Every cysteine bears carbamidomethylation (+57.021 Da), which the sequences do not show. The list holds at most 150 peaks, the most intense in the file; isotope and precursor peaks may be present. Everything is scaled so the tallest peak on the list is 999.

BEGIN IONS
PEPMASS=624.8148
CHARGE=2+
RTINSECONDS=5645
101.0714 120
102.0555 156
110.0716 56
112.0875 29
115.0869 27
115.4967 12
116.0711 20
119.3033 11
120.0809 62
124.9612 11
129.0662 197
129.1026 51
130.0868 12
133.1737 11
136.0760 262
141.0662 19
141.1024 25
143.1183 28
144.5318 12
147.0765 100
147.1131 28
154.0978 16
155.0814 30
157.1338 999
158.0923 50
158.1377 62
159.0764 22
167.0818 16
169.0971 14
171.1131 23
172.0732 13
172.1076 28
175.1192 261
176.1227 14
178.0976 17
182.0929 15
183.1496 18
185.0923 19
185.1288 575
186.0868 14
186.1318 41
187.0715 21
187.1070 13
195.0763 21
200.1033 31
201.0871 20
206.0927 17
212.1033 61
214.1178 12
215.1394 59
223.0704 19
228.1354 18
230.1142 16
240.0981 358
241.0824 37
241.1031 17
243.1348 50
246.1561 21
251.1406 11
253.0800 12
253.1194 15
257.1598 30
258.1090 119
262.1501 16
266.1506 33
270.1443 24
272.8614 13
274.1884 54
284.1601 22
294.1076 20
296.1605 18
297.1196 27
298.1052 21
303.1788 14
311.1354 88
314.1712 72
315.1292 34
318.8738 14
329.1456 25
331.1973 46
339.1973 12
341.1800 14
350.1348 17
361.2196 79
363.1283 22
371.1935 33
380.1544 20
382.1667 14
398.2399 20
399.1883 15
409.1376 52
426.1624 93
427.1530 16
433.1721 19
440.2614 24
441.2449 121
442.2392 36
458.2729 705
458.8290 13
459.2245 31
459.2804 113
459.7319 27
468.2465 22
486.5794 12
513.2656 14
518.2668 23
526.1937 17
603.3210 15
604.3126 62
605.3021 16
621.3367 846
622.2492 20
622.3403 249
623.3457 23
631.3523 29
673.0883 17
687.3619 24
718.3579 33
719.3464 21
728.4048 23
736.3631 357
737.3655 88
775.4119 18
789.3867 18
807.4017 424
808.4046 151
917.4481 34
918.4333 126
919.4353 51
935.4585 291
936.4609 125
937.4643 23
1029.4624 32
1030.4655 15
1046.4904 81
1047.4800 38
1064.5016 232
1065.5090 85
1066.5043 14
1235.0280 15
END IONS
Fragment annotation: 175.1192 is y(1), 274.1884 is y(2), 361.2196 is y(3), 458.2729 is y(4), 621.3367 is y(5), 736.3631 is y(6), 807.4017 is y(7), 935.4585 is y(8), 1064.5016 is y(9), 185.1288 is b(2), 314.1712 is b(3), 513.2656 is b(5), 158.0923 is y(1)-NH3, 257.1598 is y(2)-NH3, 440.2614 is y(4)-H2O, 441.2449 is y(4)-NH3, 603.3210 is y(5)-H2O, 604.3126 is y(5)-NH3, 718.3579 is y(6)-H2O, 789.3867 is y(7)-H2O, 917.4481 is y(8)-H2O, 918.4333 is y(8)-NH3, 459.2245 is y(8)-H2O++, 1046.4904 is y(9)-H2O, 1047.4800 is y(9)-NH3, 296.1605 is b(3)-H2O, 157.1338 is a(2), 159.0764 is internal AD-CO, 167.0818 is internal PS-H2O, 169.0971 is internal SV-H2O, 172.1076 is internal QA-CO, 185.0923 is internal PS, 187.0715 is internal AD, 187.1070 is internal SV, 200.1033 is internal QA, 215.1394 is internal LE-CO, 230.1142 is internal EQ-CO, 240.0981 is internal EQ-H2O, 243.1348 is internal LE, 258.1090 is internal EQ, 266.1506 is internal PSV-H2O, 284.1601 is internal PSV, 311.1354 is internal EQA-H2O, 315.1292 is internal QAD, 329.1456 is internal EQA, 350.1348 is internal ADY, 371.1935 is internal LEQ, 101.0714 is imm Q, 102.0555 is imm E, 112.0875 is imm R-NH3, 136.0760 is imm Y, 158.1377 is a(2) isotope, 176.1227 is y(1) isotope, 186.1318 is b(2) isotope, 241.1031 is internal EQ-H2O isotope, 459.2804 is y(4) isotope, 622.3403 is y(5) isotope, 623.3457 is y(5) 2nd isotope, 737.3655 is y(6) isotope, 808.4046 is y(7) isotope, 919.4353 is y(8)-NH3 isotope, 936.4609 is y(8) isotope, 937.4643 is y(8) 2nd isotope, 1065.5090 is y(9) isotope, 1066.5043 is y(9) 2nd isotope
Peptide call: ALEQADYPSVR [0.99]
Chemical formula: C54H85N15O19; Precursor mass error: +0.3 ppm; Bonds covered: 9 of 10; Taxon: Bordetella bronchiseptica; Measured neutral mass: 1247.615 Da

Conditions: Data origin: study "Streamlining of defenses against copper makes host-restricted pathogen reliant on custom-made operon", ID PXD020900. Biological source: Bordetella bronchiseptica. Conditions of this sample: material: cells; medium: Stainer-Scholte medium. Digested with trypsin. The spectra were recorded on Q Exactive.